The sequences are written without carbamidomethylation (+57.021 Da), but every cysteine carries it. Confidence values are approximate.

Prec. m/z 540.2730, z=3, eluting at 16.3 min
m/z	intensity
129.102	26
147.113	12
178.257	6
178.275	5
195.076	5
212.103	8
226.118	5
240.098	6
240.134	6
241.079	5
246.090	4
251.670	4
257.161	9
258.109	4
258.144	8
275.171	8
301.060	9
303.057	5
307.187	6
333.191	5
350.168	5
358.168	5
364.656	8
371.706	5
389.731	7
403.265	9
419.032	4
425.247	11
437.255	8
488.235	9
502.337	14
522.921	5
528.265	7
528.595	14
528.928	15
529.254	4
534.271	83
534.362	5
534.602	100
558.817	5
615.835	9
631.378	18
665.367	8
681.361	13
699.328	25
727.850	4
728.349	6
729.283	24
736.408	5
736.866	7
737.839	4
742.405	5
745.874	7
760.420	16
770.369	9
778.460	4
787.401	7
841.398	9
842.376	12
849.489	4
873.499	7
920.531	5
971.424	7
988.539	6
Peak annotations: y1 at 147.113 | y2 at 275.171 | y3 at 403.265 | y4 at 502.337 | y4^2 at 251.670 | y5 at 631.378 | y6 at 760.420 | y7 at 873.499 | y7^2 at 437.255 | y8 at 988.539 | y9^2 at 558.817 | y10^2 at 615.835 | y11^2 at 681.361 | y12^2 at 745.874 | b2 at 258.109 | b12^2 at 736.866 | y1-H2O at 129.102 | y2-H2O at 257.161 | y2-NH3 at 258.144 | y5-H2O^2 at 307.187 | y6-H2O at 742.405 | y6-H2O^2 at 371.706 | b2-H2O at 240.098 | b2-NH3 at 241.079 | b6-NH3 at 729.283 | b6-H2O^2 at 364.656 | b7-H2O at 841.398 | b7-NH3 at 842.376 | b8-NH3 at 971.424 | b12-H2O^2 at 727.850 | b12-NH3^2 at 728.349 | p-H2O^3 at 534.271 | p-NH3^3 at 534.602 | int(MN) at 246.090
Best hit: QEMNKDLEEVKQK [very strong]
Molecular formula: C67H115N19O25S; Monoisotopic mass: 1617.8032 Da; Precursor error: -3.7 ppm; Intensity explained: 69%; Bonds covered: 12 of 12; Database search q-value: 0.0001; Species: Mus musculus

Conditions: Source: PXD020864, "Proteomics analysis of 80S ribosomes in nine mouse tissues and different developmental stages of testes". Organism: Mus musculus. Conditions of this sample: material: brain; time: adult; extract: 80S ribosome (monosome) proteins. Proteolytic enzyme: trypsin. Fragmentation: HCD; instrument: Orbitrap Fusion Lumos.